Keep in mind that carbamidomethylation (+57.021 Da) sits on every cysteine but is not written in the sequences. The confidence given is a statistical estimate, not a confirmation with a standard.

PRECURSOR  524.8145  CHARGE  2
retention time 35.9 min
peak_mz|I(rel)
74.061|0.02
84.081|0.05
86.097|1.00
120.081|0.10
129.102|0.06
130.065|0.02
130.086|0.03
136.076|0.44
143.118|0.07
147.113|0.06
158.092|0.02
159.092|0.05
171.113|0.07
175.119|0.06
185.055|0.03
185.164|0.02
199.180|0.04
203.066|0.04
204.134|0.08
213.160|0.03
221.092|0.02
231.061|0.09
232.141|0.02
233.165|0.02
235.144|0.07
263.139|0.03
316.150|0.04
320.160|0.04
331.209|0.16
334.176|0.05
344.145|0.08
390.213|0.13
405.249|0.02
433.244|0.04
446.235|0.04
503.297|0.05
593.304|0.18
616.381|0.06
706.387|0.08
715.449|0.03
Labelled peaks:
147.113 → y1
204.134 → y2
390.213 → y3
503.297 → y4
616.381 → y5
715.449 → y6
171.113 → b2
334.176 → b3
433.244 → b4
129.102 → y1-H2O
130.086 → y1-NH3
143.118 → a2
405.249 → a4
185.164 → int(VL-CO)
213.160 → int(VL)
221.092 → int(GY)
235.144 → int(YV-CO)
263.139 → int(YV)
320.160 → int(GYV)
84.081 → immonium K-NH3
86.097 → immonium L/I
136.076 → immonium Y
159.092 → immonium W
Candidate: LGYVLIWGK, probability 0.99
PTMs: none; Chemical formula: C53H81N11O11; Theoretical neutral mass: 1047.6117 Da; Precursor mass error: +2.6 ppm; Intensity explained: 70%; Cleavages seen: 7 of 8; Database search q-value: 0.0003; Order not shown by the fragments: L1-G2

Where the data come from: Digestion: trypsin. Instrument: Q Exactive (fragmentation by HCD).